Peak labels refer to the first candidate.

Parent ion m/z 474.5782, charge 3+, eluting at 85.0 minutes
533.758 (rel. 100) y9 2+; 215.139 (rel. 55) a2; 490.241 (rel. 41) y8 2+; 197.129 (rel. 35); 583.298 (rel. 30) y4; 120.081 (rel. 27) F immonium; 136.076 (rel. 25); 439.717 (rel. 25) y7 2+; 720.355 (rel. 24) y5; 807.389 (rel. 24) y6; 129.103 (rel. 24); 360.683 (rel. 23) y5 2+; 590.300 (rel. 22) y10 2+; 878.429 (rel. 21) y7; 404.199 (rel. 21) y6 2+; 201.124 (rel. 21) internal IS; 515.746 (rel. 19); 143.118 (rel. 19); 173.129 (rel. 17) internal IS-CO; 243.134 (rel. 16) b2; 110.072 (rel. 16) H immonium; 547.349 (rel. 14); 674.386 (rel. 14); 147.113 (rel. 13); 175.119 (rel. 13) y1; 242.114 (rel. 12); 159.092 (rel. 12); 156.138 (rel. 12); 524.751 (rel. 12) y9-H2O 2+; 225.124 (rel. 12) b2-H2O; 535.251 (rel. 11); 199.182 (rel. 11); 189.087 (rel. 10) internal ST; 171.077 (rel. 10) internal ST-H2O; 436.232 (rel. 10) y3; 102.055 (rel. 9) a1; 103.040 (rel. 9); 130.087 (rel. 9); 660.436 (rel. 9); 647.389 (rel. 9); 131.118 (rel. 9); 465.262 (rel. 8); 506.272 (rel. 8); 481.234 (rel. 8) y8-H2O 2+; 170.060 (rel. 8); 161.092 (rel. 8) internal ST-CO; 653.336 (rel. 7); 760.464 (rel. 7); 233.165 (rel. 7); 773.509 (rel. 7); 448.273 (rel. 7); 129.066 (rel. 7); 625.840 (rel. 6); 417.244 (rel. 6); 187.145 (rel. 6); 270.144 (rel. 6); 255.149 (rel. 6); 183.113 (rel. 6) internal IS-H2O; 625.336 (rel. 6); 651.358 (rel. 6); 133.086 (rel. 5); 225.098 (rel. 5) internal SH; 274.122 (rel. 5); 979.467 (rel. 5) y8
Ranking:
* ELISTASHFNFR, probability 0.99
Elemental formula: C64H96N18O19 | Mass error: +2.0 ppm | Bond coverage: 9 of 11 | Precursor neutral mass: 1420.713 Da | Order not fixed by the main ion series: E1-L2, N10-F11

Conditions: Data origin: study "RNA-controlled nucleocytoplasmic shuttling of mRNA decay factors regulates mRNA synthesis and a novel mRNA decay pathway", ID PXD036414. Material from Saccharomyces cerevisiae was analysed. Protease used: trypsin. The spectra come from Q Exactive, and fragmentation was by HCD.